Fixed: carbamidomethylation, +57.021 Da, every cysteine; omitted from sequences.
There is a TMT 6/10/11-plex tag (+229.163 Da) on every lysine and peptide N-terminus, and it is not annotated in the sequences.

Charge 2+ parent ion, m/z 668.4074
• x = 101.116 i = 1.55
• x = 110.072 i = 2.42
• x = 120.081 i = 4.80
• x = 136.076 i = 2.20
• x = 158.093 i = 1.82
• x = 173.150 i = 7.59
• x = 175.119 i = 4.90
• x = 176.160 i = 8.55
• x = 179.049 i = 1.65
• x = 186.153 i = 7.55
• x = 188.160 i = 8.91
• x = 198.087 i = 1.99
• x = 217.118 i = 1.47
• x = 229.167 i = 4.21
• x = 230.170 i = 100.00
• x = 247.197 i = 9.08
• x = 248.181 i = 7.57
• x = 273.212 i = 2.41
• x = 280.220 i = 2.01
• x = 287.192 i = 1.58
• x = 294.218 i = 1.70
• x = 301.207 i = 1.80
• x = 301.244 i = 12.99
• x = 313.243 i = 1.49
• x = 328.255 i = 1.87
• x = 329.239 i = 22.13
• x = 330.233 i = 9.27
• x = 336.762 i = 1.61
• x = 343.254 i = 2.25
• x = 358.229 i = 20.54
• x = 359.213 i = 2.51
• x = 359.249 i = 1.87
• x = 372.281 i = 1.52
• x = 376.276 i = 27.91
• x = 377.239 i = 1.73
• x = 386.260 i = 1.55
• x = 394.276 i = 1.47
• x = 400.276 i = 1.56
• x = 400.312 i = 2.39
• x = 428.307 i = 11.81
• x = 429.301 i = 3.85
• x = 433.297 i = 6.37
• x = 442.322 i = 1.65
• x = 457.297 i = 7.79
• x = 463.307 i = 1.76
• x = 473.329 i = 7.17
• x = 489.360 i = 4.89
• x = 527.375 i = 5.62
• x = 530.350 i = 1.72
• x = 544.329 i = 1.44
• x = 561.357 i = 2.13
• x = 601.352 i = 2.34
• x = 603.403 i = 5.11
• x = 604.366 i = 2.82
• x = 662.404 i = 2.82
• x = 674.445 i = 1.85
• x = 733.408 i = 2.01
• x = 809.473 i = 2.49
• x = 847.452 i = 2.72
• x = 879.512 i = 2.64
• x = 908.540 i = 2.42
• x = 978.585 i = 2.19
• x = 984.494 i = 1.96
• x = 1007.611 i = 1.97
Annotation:
230.17,whole tag
376.28,y1+
358.23,b1+
330.23,a1+
457.30,b2+
603.40,y3+
489.36,y2+
120.08,immonium F
429.30,a2+
604.37,b3+
847.45,b5+
879.51,y5+
978.59,y6+
733.41,b4+
359.25,y1-NH3+
Proposed sequence: QVFENLK (confidence 99%)
Modifications: only the fixed ones
Molecular formula: C56[13C]8H104N12[15N]2O16
Mass error: +2.9 ppm
Matched intensity: 51%
Observed mass: 1334.800 Da
Order not shown by the fragments: none

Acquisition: Digestion: trypsin. Fragmentation was carried out by HCD, with Q Exactive HF as the instrument.